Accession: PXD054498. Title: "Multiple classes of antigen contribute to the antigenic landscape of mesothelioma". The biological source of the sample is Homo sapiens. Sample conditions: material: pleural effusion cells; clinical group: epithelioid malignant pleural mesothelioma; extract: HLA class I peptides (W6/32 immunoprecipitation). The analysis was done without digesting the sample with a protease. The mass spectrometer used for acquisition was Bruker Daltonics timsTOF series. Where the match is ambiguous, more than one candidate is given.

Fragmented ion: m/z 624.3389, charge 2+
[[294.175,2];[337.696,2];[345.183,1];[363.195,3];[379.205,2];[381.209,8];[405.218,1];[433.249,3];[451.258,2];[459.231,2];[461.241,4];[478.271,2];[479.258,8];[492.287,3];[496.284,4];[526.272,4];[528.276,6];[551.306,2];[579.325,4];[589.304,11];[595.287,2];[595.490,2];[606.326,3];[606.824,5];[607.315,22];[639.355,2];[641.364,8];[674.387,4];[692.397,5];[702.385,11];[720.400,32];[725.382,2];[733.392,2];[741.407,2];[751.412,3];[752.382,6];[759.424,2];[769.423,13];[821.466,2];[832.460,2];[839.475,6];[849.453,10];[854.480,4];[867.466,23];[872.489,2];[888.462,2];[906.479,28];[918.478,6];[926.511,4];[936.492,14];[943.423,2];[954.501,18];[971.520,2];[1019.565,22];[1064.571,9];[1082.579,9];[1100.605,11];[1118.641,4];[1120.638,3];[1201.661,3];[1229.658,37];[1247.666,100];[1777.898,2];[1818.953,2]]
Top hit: EVLHQIFSKF, probability 0.99
Modified residues: none; Formula: C60H90N14O15; Theoretical neutral mass: 1246.6710 Da; Intensity explained: 80%; Backbone bonds with an ion: 9 of 9; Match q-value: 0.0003; Protein's organism: Homo sapiens
Peak annotations: 294.18 y2, 381.21 y3, 528.28 y4, 641.36 y5, 769.42 y6, 906.48 y7, 1019.57 y8, 1118.64 y9, 479.26 b4, 607.32 b5, 720.40 b6, 867.47 b7, 954.50 b8, 1082.58 b9, 363.20 y3-H2O, 751.41 y6-H2O, 752.38 y6-NH3, 888.46 y7-H2O, 1100.61 y9-H2O, 551.31 y9-NH3^2, 461.24 b4-H2O, 589.30 b5-H2O, 702.39 b6-H2O, 849.45 b7-H2O, 936.49 b8-H2O, 1064.57 b9-H2O, 451.26 a4, 579.33 a5, 692.40 a6, 839.48 a7, 926.51 a8, 1247.67 prec, 379.21 internal-LHQ, 478.27 internal-VLHQ, 492.29 internal-LHQI, 526.27 internal-HQIF